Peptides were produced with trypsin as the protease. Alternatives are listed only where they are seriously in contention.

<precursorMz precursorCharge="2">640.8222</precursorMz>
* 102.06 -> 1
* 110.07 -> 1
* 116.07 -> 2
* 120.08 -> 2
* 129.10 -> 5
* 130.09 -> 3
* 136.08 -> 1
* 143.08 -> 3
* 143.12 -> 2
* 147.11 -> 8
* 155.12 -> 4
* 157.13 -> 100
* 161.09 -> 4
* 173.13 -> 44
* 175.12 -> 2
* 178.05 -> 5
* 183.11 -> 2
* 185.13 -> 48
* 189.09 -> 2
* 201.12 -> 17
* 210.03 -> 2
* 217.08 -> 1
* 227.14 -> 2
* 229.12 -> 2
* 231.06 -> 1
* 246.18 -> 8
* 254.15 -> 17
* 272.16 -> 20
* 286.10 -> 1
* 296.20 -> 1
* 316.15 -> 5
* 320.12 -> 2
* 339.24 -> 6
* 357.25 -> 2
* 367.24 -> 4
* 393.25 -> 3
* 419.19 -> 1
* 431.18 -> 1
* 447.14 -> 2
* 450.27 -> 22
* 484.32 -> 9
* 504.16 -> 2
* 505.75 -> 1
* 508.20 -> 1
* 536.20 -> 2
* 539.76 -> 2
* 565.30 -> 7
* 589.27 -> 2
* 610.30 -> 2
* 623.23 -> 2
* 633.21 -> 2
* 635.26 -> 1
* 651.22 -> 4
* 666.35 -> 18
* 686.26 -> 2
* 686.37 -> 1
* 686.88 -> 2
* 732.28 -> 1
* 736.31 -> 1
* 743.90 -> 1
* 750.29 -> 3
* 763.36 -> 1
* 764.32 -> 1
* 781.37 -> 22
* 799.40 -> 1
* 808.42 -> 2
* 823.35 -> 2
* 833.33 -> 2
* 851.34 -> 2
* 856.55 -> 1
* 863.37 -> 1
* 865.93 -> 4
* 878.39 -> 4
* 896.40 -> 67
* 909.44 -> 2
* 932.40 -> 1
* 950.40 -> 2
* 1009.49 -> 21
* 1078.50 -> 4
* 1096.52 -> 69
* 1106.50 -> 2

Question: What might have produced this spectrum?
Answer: ALSLDDTN(deam)GFVK
Est. probability: 99%
Could also be: none close

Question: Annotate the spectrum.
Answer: F immonium 120.08, y1-H2O 129.10, y1-NH3 130.09, y1 147.11, a2 157.13, LS-CO internal 173.13, LS-H2O internal 183.11, b2 185.13, DT-CO internal 189.09, LS internal 201.12, DT internal 217.08, LD internal 229.12, DD internal 231.06, y2 246.18, b3-H2O 254.15, b3 272.16, SLD internal 316.15, N(deam)GF internal 320.12, b4-H2O 367.24, y3 393.25, N(deam)GFV internal 419.19, SLDD internal 431.18, DDTN(deam) internal 447.14, y4 450.27, y10-H2O^2+ 539.76, y5 565.30, y6 666.35, y7-H2O 763.36, y7 781.37, y8-H2O 878.39, y8 896.40, y9 1009.49, y10-H2O 1078.50, y10 1096.52

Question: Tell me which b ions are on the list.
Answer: b2 and b3.

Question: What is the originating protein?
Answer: Dihydrolipoyl dehydrogenase (pdhD, P0A0E8), residues 388 to 399; the same sequence is also encoded elsewhere (other genes: 3).

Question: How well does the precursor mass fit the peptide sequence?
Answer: The error is +0.2 ppm relative to the theoretical m/z of 640.8221.